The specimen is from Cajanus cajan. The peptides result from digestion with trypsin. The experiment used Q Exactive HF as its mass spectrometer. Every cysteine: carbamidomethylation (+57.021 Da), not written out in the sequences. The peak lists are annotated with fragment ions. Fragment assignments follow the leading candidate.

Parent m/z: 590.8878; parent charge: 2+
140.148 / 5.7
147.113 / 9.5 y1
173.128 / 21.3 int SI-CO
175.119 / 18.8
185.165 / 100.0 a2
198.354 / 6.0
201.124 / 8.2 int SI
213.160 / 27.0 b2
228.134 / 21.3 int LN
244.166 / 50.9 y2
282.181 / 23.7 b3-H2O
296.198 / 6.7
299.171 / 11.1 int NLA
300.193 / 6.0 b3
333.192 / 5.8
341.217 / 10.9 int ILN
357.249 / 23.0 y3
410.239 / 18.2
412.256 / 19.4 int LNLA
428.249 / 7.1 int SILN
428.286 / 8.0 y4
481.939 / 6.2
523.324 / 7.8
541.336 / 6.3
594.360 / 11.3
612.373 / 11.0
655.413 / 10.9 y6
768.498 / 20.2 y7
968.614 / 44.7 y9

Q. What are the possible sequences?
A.
  LVSILNLALPK, probability 99%

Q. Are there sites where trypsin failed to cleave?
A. Count: 0.

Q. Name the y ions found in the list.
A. y1, y2, y3, y4, y6, y7 and y9.

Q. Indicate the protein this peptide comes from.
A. Brefeldin A-inhibited guanine nucleotide-exchange protein 2 (KK1_004057, A0A151SSQ0), residues 755 to 765.